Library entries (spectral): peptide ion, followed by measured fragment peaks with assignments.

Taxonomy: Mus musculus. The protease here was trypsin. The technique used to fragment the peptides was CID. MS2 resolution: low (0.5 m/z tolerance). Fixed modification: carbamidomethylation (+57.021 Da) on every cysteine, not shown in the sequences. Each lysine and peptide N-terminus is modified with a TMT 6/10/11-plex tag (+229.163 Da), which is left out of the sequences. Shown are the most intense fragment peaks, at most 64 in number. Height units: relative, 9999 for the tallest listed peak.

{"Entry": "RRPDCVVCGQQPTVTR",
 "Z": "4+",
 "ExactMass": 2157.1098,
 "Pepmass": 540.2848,
 "mass": [276.22,287.41,342.45,351.37,375.22,377.69,378.36,400.24,425.16,428.76,444.11,476.18,477.41,486.72,487.50,488.22,492.27,505.17,507.97,508.89,514.44,519.05,519.98,520.60,522.47,523.69,525.04,526.06,527.38,529.43,531.75,534.43,535.91,555.21,556.18,561.60,562.70,570.80,573.23,574.27,591.57,595.38,634.38,639.96,665.33,682.94,684.13,701.16,702.53,729.51,732.42,751.93,790.31,793.55],
 "RelativeIntensity": [139,757,297,146,115,173,108,175,118,350,111,159,377,2168,165,165,220,1903,102,2505,282,333,546,428,104,423,136,151,101,9999,2203,202,189,337,128,129,173,139,2457,580,119,157,125,147,135,101,148,315,222,775,133,284,161,1324],
 "assignment": ["","y5++","","","","","","","","","","","","b10+++","","","","","","","a2","","","","","","","","","b11+++","","","","","","","","","y5 or y10++","","","","","","","","","","","b10++","","","","b11++"]}
Match confidence: 99%